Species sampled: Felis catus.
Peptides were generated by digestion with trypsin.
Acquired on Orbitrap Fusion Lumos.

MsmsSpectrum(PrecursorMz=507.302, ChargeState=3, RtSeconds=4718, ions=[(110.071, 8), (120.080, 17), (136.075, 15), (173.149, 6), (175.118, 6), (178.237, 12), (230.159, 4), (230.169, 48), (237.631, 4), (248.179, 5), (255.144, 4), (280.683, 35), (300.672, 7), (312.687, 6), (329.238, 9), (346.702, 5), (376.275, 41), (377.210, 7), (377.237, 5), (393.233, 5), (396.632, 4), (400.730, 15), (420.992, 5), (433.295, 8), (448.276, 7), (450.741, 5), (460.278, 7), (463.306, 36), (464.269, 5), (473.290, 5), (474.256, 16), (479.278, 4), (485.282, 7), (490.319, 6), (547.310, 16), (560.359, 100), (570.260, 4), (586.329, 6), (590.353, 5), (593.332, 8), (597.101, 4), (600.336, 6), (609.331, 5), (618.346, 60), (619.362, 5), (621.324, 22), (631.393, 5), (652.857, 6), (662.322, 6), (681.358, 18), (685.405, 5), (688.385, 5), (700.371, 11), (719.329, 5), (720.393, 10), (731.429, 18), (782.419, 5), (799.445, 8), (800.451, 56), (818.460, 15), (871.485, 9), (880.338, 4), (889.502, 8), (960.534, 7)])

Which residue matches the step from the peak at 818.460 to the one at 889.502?
The separation is 71.042, consistent with alanine (A) at residue mass 71.037.

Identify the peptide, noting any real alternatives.
(tmt)-VMSALSAAPSK(tmt)
Chance of being right: 99%

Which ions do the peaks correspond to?
230.169 intact tag
280.683 y3++
329.238 b1
376.275 y1
460.278 b2
463.306 y2
547.310 b3
560.359 y3
590.353 a4
600.336 b4-H2O
618.346 b4
631.393 y4
685.405 y5-NH3
731.429 b5
800.451 b6-H2O
818.460 b6
871.485 b7-H2O
889.502 b7
960.534 b8

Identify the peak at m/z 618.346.
m/z 618.346 is b4: the first 4 residues (VMSA), charge 1+.